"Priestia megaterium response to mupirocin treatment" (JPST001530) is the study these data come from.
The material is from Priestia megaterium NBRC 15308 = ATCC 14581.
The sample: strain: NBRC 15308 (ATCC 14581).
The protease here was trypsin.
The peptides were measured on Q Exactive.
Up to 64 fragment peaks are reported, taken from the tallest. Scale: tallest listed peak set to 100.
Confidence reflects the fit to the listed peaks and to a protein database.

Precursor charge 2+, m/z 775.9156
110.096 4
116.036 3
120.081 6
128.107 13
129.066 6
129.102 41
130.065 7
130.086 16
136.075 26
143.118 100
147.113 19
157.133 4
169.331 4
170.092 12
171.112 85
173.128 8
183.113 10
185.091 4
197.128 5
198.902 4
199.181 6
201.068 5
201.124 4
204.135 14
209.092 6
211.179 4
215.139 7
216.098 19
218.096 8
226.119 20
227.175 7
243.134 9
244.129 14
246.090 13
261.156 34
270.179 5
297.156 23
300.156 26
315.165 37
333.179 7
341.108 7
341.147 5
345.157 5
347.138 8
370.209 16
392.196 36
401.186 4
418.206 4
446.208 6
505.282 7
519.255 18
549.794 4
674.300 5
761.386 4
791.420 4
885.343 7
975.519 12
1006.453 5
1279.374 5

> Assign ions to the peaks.
y1: 147.113
y2: 261.156
y3: 392.196
y4: 505.282
y9: 975.519
b2: 171.112
b3: 300.156
y1-H2O: 129.102
y1-NH3: 130.086
y2-NH3: 244.129
a2: 143.118
internal LI-CO: 199.181
internal LE-CO: 215.139
internal MN-CO: 218.096
internal LI: 227.175
internal LE: 243.134
internal MN: 246.090
internal GVL: 270.179
imm(Y): 136.075

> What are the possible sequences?
- GLELYSNGVLIMNK: 0.99
Probable second peptide in the scan: VTNMVGGMLEWEGK, charge 2, m/z 775.87; its peaks: b2 201.124, y2 204.135, b3 315.165, y3 333.179, b4 446.208, y4 519.255, y6 761.386